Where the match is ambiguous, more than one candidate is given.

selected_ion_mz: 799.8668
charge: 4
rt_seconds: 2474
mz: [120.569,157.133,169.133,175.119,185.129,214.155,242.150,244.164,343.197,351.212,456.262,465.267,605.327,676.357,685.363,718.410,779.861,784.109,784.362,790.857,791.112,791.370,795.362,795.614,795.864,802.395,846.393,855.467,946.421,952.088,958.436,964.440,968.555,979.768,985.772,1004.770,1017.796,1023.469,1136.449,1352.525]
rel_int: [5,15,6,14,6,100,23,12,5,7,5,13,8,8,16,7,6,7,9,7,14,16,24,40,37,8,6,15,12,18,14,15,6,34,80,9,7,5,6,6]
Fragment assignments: y1 +R = 175.119, y3++ +RR = 244.164, y5++ +VD = 351.212, y7++ +LD = 465.267, y11++ = 685.363, y13++ +SM[Oxidation] = 802.395, y21+++ = 846.393, y24+++ +SDD = 952.088, y25+++ +T = 985.772, y26+++ +L = 1023.469, b2 +[Carbamidomethyl]-AL = 242.150, b3 +T = 343.197, y7-H2O++ = 456.262, y11-H2O++ = 676.357, a2 = 214.155, precursor-H2O++++ = 795.362, precursor-NH3++++ = 795.614, precursor-NH3++++ iso1 = 795.864
Rank 1: [Carbamidomethyl]-ALTSDDDRPYADTDSM[Oxidation]PEVDLDVDRRR
P(correct): 35%
Competing matches: none of these 65%

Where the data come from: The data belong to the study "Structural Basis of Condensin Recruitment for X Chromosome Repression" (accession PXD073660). Species sampled: Caenorhabditis elegans. Sample conditions: treatment: BS3 cross-linking; dose: 0.5 mM BS3; extract: in-gel trypsin digest of cross-linked bands. Proteins were cut into peptides with trypsin. Acquisition was done on Orbitrap Ascend.